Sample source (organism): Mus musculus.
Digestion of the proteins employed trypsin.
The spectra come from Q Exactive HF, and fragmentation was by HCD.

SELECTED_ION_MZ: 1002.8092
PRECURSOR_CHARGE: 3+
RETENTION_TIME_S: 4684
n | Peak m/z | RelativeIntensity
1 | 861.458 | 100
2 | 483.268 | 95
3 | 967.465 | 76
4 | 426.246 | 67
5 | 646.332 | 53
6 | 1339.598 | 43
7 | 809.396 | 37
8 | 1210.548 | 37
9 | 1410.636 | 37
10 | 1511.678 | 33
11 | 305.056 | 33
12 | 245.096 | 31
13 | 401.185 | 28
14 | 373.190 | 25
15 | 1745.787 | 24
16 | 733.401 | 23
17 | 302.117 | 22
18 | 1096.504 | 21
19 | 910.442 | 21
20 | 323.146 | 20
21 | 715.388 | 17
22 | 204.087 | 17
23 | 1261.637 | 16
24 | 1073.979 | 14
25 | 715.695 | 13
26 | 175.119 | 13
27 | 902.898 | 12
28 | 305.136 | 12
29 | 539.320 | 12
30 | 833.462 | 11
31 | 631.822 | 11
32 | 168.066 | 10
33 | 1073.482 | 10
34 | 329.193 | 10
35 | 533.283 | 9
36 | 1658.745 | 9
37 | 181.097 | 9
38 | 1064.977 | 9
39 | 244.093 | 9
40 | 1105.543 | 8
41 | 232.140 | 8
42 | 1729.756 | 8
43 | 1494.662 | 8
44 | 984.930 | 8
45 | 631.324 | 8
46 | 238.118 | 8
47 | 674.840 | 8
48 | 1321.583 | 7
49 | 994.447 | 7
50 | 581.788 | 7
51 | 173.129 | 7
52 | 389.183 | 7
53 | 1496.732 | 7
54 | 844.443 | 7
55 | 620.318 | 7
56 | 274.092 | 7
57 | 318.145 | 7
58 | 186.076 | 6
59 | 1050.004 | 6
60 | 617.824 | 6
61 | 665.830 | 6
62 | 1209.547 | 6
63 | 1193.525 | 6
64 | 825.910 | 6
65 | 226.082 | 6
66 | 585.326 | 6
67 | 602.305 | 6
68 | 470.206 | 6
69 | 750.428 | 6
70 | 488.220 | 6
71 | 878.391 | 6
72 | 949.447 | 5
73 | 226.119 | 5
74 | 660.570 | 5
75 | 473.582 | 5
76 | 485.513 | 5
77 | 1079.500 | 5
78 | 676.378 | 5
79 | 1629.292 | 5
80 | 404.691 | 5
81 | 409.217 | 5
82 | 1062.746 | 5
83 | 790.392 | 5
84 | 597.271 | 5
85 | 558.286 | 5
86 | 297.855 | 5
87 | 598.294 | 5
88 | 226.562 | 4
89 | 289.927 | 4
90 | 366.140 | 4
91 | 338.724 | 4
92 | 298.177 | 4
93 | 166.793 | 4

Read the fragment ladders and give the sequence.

The precursor at m/z 1002.8092 with charge 3+ has a neutral mass of 3005.406 Da.

From a start of water plus a proton (19.018), the y ions read from the C-terminal end:
y1 175.119: +156.101 = R
y2 232.140: +57.021 = G
y3 329.193: +97.053 = P
y4 426.246: +97.053 = P
y5 483.268: +57.022 = G
y6 646.332: +163.064 = Y
y7 809.396: +163.064 = Y
y8 910.442: +101.046 = T
y9 967.465: +57.023 = G
y10 1096.504: +129.039 = E
y11 1210.548: +114.044 = N
y12 1339.598: +129.050 = E
y13 1410.636: +71.038 = A
y14 1511.678: +101.042 = T
y15 1658.745: +147.067 = F
y16 1745.787: +87.042 = S
Final y -> MH+: 1260.63 = unidentified residues

b ions, from the N-terminus, starting at a proton (1.007):
b? 323.146: +322.139 = unidentified residues
b? 533.283: +210.137 = maybe L/I + P; order not shown
b? 620.318: +87.035 = S
b? 733.401: +113.083 = L/I
b? 861.458: +128.057 = Q
b? 1105.543: +244.085 = maybe D + E, or M(+15.99) + P; order not shown
b? 1261.637: +156.094 = maybe R, or G + V; order not shown

These singly charged ions give only part of the sequence: [gap 322.139][gap 210.137]SLQ[gap 244.085][gap 156.094]SFTAENEGTYYGPPGR. L = Leu or Ile.

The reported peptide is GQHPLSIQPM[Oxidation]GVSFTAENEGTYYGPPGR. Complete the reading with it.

322.139 Da is GQH, whose residues add up to 322.139.
210.137 Da is PL, whose residues add up to 210.137.
244.085 Da is PM[Oxidation], whose residues add up to 244.088.
156.094 Da is GV, whose residues add up to 156.090.
Whole peptide: calculated 3005.398 Da, measured 3005.406.

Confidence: 99%
Ions assigned: [(861.458, "b8"), (483.268, "y5"), (967.465, "y9"), (426.246, "y4"), (646.332, "y6"), (1339.598, "y12"), (809.396, "y7"), (1210.548, "y11"), (1410.636, "y13"), (1511.678, "y14"), (245.096, "internal PM[Oxidation]"), (401.185, "internal PM[Oxidation]GV"), (1745.787, "y16"), (733.401, "b7"), (302.117, "internal PM[Oxidation]G"), (1096.504, "y10"), (910.442, "y8"), (323.146, "b3"), (715.388, "b7-H2O"), (1261.637, "b12"), (1073.979, "y20(2+) isotope"), (175.119, "y1"), (305.136, "b3-H2O"), (539.320, "internal PLSIQ"), (833.462, "a8"), (631.822, "b12(2+) isotope"), (1073.482, "y20(2+)"), (329.193, "y3"), (533.283, "b5"), (1658.745, "y15"), (1064.977, "y20-NH3(2+)"), (244.093, "internal EN"), (1105.543, "b10"), (232.140, "y2"), (1494.662, "y14-NH3"), (631.324, "b12(2+)"), (674.840, "b13(2+)"), (1321.583, "y12-H2O"), (581.788, "b11(2+)"), (620.318, "b6"), (318.145, "internal YGP"), (665.830, "b13-H2O(2+)"), (1193.525, "y11-NH3"), (226.082, "internal EN-H2O"), (602.305, "b6-H2O"), (488.220, "internal PM[Oxidation]GVS"), (949.447, "y9-H2O"), (226.119, "internal QP"), (409.217, "y4-NH3"), (597.271, "y11-NH3(2+)"), (298.177, "internal PLS")]